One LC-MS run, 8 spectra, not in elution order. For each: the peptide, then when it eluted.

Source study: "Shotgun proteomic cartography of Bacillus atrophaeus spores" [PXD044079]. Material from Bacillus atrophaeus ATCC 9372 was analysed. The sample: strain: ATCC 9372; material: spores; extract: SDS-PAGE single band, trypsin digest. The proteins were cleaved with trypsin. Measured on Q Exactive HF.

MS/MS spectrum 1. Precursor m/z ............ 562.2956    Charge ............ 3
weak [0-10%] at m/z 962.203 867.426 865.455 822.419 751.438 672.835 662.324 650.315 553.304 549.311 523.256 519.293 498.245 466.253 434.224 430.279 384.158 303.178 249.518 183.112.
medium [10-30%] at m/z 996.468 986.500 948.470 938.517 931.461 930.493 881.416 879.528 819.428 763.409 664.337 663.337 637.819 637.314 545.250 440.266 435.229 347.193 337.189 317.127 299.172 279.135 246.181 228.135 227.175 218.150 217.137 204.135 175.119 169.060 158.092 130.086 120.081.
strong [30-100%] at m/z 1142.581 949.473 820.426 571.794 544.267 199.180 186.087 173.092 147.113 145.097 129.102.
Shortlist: {"ILNAMPDNQNVKAEK": "confident, 99%"}
Fragment annotation:
129.10: y1-H2O
130.09: y1-NH3
147.11: y1
199.18: a2
227.18: b2
299.17: internal LNA
317.13: internal NAM
347.19: y3
571.79: y10^2+
637.31: y11^2+
637.82: y11^2+ M+1
672.84: y12^2+
930.49: y8
1142.58: y10
RT (min): 45.0

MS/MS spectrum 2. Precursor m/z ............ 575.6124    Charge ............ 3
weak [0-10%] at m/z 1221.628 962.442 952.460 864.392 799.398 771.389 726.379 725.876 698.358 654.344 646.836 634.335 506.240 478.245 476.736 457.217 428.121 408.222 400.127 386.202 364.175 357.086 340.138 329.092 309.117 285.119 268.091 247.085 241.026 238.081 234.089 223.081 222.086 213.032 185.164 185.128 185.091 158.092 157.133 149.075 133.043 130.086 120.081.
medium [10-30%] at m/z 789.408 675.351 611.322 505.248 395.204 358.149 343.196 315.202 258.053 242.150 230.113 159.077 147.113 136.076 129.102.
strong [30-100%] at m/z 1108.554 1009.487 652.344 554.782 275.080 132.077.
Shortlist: {"NC[Carbamidomethyl]TGAIVGYHPFGGFK": "confident, 99%"}
Fragment annotation:
120.08: Imm-F
129.10: y1-H2O
130.09: y1-NH3
133.04: Imm-C(cam)
136.08: Imm-Y
147.11: y1
157.13: internal AI-CO
159.08: internal TG
185.13: internal AI
230.11: internal TGA
242.15: internal GAI
247.09: a2
258.05: b2-NH3
275.08: b2
343.20: internal TGAI
358.15: internal GYH
395.20: y7^2+
408.22: y4
457.22: internal VGYH
476.74: y8^2+
505.25: y9^2+
506.24: internal PFGGF
554.78: y10^2+
611.32: y11^2+
646.84: y12^2+
652.34: y6
675.35: y13^2+
725.88: y14^2+
726.38: y14^2+ M+1
789.41: y7
952.46: y8
1009.49: y9
1108.55: y10
1221.63: y11
RT (min): 80.0

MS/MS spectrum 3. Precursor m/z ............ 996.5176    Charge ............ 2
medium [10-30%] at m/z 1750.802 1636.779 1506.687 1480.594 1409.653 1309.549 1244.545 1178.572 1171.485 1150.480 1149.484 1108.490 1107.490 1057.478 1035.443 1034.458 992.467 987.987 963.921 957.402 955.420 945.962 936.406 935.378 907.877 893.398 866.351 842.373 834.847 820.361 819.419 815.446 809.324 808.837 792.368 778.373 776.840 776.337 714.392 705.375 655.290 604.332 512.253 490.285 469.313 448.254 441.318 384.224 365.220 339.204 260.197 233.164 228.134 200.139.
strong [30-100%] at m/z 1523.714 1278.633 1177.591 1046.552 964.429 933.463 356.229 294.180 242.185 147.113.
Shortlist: {"LKNINMTMINNTNTELK": "confident, 99%"}
Fragment annotation:
147.11: y1
200.14: internal NI-CO
228.13: internal NI
242.19: b2
260.20: y2
339.20: b3-NH3
356.23: b3
441.32: a4
469.31: b4
490.29: y4
604.33: y5
705.38: y6
714.39: b6
815.45: b7
819.42: y7
933.46: y8
987.99: precursor-NH3^2+
1046.55: y9
1177.59: y10
1278.63: y11
1409.65: y12
1506.69: y13-NH3
1523.71: y13
1636.78: y14
RT (min): 73.9

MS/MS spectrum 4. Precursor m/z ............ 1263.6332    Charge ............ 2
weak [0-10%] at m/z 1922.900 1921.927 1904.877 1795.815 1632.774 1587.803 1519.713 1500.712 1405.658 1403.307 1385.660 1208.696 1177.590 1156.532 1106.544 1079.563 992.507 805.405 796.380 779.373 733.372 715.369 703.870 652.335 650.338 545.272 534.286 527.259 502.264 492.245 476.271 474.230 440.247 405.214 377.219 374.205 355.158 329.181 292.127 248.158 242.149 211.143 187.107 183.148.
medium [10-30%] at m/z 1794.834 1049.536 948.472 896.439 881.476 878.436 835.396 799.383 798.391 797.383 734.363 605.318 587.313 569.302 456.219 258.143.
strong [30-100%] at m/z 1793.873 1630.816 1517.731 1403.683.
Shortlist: {"SVAFSLQYLNPEQTLTEEEVTK": "confident, 99%"}
Fragment annotation:
187.11: b2
242.15: internal LQ
248.16: y2
258.14: b3
292.13: internal QY
329.18: internal SLQ
355.16: internal PEQ
377.22: a4
405.21: b4
474.23: b5-H2O
476.27: y4
492.25: b5
587.31: b6-H2O
605.32: b6
715.37: b7-H2O
734.36: y6
835.40: y7
878.44: b8-H2O
896.44: b8
948.47: y8
992.51: b9-NH3
1049.54: y9
1106.54: b10-NH3
1177.59: y10
1385.66: y12-H2O
1403.68: y12
1500.71: y13-NH3
1517.73: y13
1630.82: y14
1793.87: y15
1904.88: y16-NH3
1921.93: b17
RT (min): 113.8

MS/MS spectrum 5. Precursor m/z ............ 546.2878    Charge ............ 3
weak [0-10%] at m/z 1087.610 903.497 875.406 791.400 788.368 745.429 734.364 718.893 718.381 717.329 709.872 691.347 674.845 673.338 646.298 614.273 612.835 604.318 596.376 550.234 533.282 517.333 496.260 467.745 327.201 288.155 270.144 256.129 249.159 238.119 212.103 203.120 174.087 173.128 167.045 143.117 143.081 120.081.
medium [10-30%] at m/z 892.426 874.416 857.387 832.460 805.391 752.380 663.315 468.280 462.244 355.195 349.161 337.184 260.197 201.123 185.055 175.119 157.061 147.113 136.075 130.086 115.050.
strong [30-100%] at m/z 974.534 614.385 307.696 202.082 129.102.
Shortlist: {"SNPNHIAASMPGTVIK": "confident, 99%"}
Fragment annotation:
129.10: y1-H2O
130.09: y1-NH3
143.08: internal AA
147.11: y1
173.13: internal TV-CO
174.09: a2
185.06: b2-NH3
201.12: internal TV
202.08: b2
212.10: internal NP
238.12: internal PGT-H2O
256.13: internal PGT
260.20: y2
307.70: y6^2+
349.16: internal PNH
355.20: internal PGTV
462.24: internal PNHI
468.28: internal PGTVI
517.33: y5
533.28: internal PNHIA
550.23: b5
596.38: y6-H2O
604.32: y12-NH3^2+
612.84: y12^2+
614.39: y6
646.30: b6-NH3
663.32: b6
709.87: y14-NH3^2+
717.33: b7-NH3
718.38: y14^2+
734.36: b7
745.43: y7
788.37: b8-NH3
805.39: b8
832.46: y8
874.42: b9-H2O
875.41: b9-NH3
892.43: b9
903.50: y9
974.53: y10
1087.61: y11
RT (min): 57.8

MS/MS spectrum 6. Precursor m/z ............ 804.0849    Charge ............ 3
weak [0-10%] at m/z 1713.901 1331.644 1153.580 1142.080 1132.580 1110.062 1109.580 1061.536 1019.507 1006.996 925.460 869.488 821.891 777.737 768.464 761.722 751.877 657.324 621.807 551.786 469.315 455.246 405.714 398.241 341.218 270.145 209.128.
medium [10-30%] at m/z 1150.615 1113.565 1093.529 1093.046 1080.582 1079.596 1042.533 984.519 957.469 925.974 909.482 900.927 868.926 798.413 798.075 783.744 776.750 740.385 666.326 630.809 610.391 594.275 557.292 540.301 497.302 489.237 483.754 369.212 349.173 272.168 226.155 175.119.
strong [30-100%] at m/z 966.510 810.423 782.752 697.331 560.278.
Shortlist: {"KPTAVLSATDEM[Oxidation]ALGVIHAAQDR": "confident, 99%"}
Fragment annotation:
175.12: y1
209.13: b2-NH3
226.16: b2
270.15: internal PTA
341.22: internal ALGV
349.17: y6^2+
369.21: internal PTAV
398.24: b4
405.71: y7^2+
455.25: y8^2+
469.32: a5
483.75: y9^2+
489.24: y4
497.30: b5
540.30: y10^2+
557.29: b11^2+
560.28: y5
610.39: b6
621.81: b12-H2O^2+
630.81: b12^2+
657.32: b13-H2O^2+
666.33: b13^2+
697.33: y6
768.46: b8
782.75: precursor-CH4SO^3+
798.08: precursor-H2O^3+
798.41: precursor-NH3^3+
810.42: y7
821.89: y15^2+
868.93: y17-CH4SO^2+
900.93: y17^2+
909.48: y8
925.97: b18^2+
957.47: y18^2+
966.51: y9
984.52: b10
1007.00: y19^2+
1042.53: y20^2+
1079.60: y10
1093.05: y21^2+
1109.58: b22-H2O^2+
1110.06: b22-NH3^2+
1113.57: b11
1132.58: y22-H2O^2+
1150.62: y11
1331.64: b13
1713.90: b17
RT (min): 83.1

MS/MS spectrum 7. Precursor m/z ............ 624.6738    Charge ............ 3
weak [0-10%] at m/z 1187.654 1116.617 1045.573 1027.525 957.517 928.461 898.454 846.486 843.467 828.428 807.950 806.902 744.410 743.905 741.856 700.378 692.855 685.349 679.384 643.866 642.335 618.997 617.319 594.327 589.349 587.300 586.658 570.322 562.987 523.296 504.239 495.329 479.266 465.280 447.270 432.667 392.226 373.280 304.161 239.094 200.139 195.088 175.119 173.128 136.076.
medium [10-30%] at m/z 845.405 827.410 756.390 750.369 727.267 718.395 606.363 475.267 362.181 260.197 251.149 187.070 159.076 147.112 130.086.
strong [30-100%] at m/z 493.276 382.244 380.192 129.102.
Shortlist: {"DAAKEAVAAAQKETDIIK": "confident, 99%"}
Fragment annotation:
129.10: y1-H2O
130.09: y1-NH3
147.11: y1
159.08: a2
187.07: b2
260.20: y2
373.28: y3
479.27: y8-NH3^2+
523.30: y9^2+
589.35: y5
594.33: y11^2+
619.00: precursor-NH3^3+
642.34: b13^2+
643.87: y12^2+
679.38: y13^2+
685.35: b7
692.86: b14^2+
700.38: y6-H2O
718.40: y6
741.86: b15-NH3^2+
743.91: y14^2+
744.41: y14^2+ M+1
750.37: b15^2+
756.39: b8
806.90: b16^2+
807.95: y15^2+
827.41: b9
843.47: y16^2+
846.49: y7
898.45: b10
957.52: y8-NH3
1045.57: y9
1116.62: y10
1187.65: y11
RT (min): 76.2

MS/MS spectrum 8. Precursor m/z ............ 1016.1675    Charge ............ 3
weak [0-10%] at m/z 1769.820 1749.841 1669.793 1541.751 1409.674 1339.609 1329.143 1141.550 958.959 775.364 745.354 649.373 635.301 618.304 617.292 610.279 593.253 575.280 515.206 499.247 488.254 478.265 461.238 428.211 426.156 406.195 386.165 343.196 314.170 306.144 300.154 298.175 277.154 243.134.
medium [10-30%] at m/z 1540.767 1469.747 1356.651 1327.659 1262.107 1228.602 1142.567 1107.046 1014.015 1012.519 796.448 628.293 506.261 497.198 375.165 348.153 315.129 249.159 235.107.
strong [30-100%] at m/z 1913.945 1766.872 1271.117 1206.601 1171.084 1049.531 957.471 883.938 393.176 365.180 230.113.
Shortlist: {"SAAYIEAGADAIFPEALQSESEFRQFAK": "confident, 99%"}
Fragment annotation:
230.11: b3
235.11: internal AY
243.13: internal IE
249.16: internal YI-CO
277.15: internal YI
300.15: internal DAI
306.14: internal AAY
314.17: internal IEA
315.13: internal AGAD
365.18: a4
375.17: b4-H2O
393.18: b4
406.20: internal YIE
478.27: a5
488.25: b5-H2O
506.26: b5
617.29: b6-H2O
635.30: b6
649.37: y5
745.35: b8-H2O
796.45: y6
883.94: y15^2+
957.47: y16^2+
1012.52: y8
1014.02: y17^2+
1049.53: y18^2+
1107.05: y19^2+
1141.55: y9
1142.57: y20^2+
1171.08: y21^2+
1206.60: y22^2+
1228.60: y10
1262.11: y23-H2O^2+
1271.12: y23^2+
1327.66: y24^2+
1356.65: y11
1469.75: y12
1540.77: y13
1749.84: y15-NH3
1766.87: y15
1913.95: y16
RT (min): 113.5